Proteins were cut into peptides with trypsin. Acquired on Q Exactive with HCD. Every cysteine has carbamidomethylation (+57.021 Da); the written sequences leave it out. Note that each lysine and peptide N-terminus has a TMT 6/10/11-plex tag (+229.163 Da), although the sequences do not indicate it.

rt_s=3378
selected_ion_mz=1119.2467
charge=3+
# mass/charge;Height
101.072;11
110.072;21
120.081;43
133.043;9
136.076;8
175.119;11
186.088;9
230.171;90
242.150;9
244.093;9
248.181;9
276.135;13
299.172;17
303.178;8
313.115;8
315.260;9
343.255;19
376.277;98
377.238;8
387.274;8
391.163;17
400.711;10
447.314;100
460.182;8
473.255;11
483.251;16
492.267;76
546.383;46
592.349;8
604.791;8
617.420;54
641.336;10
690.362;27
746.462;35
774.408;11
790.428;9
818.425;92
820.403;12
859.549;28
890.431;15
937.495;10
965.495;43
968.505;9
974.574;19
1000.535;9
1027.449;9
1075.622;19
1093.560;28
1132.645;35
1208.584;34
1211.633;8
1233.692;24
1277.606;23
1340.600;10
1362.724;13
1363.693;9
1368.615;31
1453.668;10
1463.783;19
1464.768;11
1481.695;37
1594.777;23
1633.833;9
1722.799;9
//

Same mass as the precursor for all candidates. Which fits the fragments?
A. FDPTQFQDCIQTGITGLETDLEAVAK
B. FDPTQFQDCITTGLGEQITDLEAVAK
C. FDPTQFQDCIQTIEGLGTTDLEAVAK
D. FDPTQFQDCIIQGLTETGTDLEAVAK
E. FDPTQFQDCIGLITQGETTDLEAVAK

Best fit: D
Ion matches (b and y): 17 for A, 17 for B, 18 for C, 22 for D and 18 for E.

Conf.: 0.99
Ions assigned:
- imm(Q), 101.072
- imm(F), 120.081
- imm(C(cam)), 133.043
- QG internal, 186.088
- cleaved tag, 230.171
- IQ internal, 242.150
- QD internal, 244.093
- QF internal, 276.135
- IQG internal, 299.172
- y(1), 376.277
- b(1), 377.238
- FQD internal, 391.163
- y(2), 447.314
- b(2), 492.267
- y(3), 546.383
- y(4), 617.420
- b(4), 690.362
- y(5), 746.462
- a(5), 790.428
- b(5), 818.425
- y(6), 859.549
- a(6), 937.495
- b(6), 965.495
- y(7), 974.574
- y(8), 1075.622
- b(7), 1093.560
- y(9), 1132.645
- b(8), 1208.584
- y(10), 1233.692
- y(11), 1362.724
- b(9), 1368.615
- y(12), 1463.783
- b(10), 1481.695
- b(11), 1594.777